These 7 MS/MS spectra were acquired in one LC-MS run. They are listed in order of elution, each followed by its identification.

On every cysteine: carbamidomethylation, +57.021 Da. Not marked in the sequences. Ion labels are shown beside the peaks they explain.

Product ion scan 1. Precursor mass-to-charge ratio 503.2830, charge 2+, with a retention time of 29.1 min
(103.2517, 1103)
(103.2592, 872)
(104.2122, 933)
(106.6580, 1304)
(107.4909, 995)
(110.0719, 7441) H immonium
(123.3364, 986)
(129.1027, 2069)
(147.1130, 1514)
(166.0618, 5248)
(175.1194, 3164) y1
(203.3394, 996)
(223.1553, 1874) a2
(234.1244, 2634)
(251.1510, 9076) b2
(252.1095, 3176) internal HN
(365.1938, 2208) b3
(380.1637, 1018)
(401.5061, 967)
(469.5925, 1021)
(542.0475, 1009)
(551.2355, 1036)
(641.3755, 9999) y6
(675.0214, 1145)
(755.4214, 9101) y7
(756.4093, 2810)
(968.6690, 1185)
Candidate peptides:
1. IHNPAVAQR (confidence 90%)
PTMs: none; Calculated monoisotopic mass: 1004.5516 Da; Explained intensity: 61%; From protein: 5-methyltetrahydropteroyltriglutamate--homocysteine methyltransferase (metE, Q7WKM7); Organism: Bordetella bronchiseptica

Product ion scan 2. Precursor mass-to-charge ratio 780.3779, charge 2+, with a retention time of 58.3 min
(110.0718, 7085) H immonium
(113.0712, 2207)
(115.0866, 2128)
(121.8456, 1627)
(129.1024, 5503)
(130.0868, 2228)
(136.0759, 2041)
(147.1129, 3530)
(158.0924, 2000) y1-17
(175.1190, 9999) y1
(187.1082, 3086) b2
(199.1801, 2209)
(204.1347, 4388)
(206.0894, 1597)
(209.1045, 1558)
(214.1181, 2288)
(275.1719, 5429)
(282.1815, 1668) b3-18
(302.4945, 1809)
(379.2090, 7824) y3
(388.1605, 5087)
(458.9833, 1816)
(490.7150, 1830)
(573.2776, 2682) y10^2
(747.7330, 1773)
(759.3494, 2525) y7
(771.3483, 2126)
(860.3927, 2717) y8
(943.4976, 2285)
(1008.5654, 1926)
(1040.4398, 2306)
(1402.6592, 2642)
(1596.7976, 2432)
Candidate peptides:
1. VSIDRETGGHEGFR (confidence 90%)
PTMs: none; Calculated monoisotopic mass: 1558.7488 Da; Explained intensity: 39%; From protein: Transcription termination/antitermination protein NusA (nusA, A0ABR4RBE2); Organism: Bordetella bronchiseptica

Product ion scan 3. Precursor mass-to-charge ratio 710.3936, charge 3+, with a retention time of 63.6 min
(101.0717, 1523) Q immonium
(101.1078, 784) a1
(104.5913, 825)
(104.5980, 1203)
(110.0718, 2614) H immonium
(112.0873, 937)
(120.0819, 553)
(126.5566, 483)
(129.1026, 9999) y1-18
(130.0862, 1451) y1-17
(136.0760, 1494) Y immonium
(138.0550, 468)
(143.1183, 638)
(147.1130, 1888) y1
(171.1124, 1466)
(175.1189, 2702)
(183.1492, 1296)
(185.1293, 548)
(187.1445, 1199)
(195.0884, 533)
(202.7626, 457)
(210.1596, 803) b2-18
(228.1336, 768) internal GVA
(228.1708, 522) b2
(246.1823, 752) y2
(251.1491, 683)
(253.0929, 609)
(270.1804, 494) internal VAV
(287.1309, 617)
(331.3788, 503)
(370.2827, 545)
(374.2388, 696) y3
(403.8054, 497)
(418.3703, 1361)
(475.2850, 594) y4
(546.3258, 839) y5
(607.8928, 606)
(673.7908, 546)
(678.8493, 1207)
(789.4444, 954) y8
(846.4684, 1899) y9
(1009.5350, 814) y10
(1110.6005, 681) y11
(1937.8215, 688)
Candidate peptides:
1. KVAVLHDKQTYGSGVATQVK (confidence 99%)
PTMs: none; Calculated monoisotopic mass: 2128.1641 Da; Explained intensity: 58%; From protein: Leucine-specific-binding protein LivK (L490_2724, A0ABR4RJF3); Organism: Bordetella bronchiseptica

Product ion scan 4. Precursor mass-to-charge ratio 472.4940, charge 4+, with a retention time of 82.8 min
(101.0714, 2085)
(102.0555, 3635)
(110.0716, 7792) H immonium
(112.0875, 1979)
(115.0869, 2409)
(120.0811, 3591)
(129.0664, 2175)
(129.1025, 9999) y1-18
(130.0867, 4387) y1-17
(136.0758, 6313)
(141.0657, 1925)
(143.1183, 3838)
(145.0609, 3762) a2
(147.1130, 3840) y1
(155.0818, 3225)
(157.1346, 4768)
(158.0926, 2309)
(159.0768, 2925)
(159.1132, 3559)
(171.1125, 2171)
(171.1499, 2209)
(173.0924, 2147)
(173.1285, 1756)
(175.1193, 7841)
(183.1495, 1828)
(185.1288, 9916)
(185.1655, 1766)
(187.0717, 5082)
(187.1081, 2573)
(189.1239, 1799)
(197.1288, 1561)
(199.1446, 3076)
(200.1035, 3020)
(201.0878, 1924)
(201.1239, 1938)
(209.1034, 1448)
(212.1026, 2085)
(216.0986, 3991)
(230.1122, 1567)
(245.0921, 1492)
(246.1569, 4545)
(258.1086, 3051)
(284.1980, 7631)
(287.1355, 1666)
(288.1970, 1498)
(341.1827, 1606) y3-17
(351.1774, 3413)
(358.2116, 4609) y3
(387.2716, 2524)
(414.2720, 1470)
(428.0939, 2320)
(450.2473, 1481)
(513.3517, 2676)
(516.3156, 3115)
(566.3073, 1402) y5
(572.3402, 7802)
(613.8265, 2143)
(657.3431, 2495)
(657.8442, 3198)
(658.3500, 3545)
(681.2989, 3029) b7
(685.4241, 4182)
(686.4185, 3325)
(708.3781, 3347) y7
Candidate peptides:
1. DGGTHVNISGAAVAAHAPNK (confidence 90%)
PTMs: none; Calculated monoisotopic mass: 1885.9395 Da; Explained intensity: 21%; From protein: ABC transporter, solute-binding protein (L490_2762, A0ABR4RJH4); Organism: Bordetella bronchiseptica

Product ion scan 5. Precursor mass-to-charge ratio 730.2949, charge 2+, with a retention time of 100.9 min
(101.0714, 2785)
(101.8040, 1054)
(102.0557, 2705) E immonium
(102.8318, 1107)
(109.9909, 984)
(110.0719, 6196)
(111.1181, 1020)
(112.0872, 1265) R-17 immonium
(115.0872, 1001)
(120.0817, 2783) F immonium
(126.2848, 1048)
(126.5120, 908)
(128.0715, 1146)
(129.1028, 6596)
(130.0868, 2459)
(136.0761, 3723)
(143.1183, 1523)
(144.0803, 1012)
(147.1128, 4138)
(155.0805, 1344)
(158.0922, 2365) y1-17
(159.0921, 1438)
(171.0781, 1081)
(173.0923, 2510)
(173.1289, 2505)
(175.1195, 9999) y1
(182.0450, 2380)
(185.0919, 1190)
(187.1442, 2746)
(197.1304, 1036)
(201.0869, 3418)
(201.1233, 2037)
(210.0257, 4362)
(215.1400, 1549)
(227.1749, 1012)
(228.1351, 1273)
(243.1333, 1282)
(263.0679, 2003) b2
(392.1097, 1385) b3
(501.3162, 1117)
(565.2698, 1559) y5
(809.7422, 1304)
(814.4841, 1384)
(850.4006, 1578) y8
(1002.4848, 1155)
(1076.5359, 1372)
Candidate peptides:
1. DM(ox)EAM(ox)VADGGFER (confidence 90%)
PTMs: oxidation on M2 and oxidation on M5; Calculated monoisotopic mass: 1458.5755 Da; Explained intensity: 26%; From protein: Small ribosomal subunit protein uS2 (rpsB, Q7WJ94); Organism: Bordetella bronchiseptica

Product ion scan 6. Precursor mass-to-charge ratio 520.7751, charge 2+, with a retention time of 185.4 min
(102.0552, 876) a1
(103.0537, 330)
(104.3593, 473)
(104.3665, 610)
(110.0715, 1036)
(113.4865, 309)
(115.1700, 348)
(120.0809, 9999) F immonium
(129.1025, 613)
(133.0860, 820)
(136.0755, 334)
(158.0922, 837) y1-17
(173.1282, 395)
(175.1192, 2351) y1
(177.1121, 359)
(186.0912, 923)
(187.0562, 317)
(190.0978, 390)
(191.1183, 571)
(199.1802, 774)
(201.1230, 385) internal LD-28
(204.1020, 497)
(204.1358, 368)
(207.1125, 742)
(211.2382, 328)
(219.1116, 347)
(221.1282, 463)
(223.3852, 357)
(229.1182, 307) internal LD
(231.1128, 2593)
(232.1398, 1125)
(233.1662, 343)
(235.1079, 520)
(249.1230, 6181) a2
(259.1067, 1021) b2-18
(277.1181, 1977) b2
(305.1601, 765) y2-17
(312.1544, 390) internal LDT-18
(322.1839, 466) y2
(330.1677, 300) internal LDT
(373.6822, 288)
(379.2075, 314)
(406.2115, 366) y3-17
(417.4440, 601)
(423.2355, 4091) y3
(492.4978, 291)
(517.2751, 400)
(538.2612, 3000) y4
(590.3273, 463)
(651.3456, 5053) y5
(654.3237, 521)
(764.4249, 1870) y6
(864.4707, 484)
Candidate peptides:
1. EFILDTFR (confidence 99%)
PTMs: none; Calculated monoisotopic mass: 1039.5338 Da; Explained intensity: 67%; From protein: asparagine synthase (glutamine-hydrolyzing) (asnB_3, A0ABR4RGB7); Organism: Bordetella bronchiseptica

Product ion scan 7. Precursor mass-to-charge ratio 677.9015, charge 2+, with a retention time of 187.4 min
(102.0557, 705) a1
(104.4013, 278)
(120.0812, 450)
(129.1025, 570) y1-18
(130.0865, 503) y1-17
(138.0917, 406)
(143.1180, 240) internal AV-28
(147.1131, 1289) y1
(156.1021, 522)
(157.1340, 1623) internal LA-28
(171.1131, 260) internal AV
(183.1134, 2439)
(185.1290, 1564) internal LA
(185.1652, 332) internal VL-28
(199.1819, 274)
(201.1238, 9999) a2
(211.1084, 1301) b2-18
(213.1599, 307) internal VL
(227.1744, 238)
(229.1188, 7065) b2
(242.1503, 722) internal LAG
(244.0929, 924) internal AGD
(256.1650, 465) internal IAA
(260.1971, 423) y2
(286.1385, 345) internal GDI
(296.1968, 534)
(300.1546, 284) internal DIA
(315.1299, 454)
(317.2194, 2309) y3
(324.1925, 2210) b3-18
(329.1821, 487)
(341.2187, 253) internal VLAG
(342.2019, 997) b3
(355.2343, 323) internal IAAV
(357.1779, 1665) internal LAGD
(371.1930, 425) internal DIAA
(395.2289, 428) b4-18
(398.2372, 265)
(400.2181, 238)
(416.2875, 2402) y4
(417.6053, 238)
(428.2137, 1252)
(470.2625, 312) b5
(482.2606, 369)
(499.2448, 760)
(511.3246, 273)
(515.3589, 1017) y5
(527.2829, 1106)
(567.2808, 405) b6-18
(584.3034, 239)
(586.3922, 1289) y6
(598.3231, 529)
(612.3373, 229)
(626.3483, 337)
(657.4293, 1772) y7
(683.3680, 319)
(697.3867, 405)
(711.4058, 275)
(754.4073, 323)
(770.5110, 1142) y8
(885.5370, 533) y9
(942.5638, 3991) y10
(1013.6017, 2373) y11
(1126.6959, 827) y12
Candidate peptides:
1. EVLAGDIAAVVGLK (confidence 99%)
PTMs: none; Calculated monoisotopic mass: 1353.7868 Da; Explained intensity: 80%; From protein: Elongation factor G 1 (fusA1, Q7WRC7); Organism: Bordetella bronchiseptica

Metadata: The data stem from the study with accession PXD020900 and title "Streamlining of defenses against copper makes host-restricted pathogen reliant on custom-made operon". Source species: Bordetella bronchiseptica. The study examines how Bordetella species cope with copper excess. Bacteria grown in Stainer-Scholte medium with or without 2 mM CuSO4 were analysed by shotgun proteomics of soluble and insoluble fractions to find copper-induced proteins. Recorded for this sample: material: cells; medium: Stainer-Scholte medium. Digestion enzyme: trypsin. These spectra were measured on Q Exactive.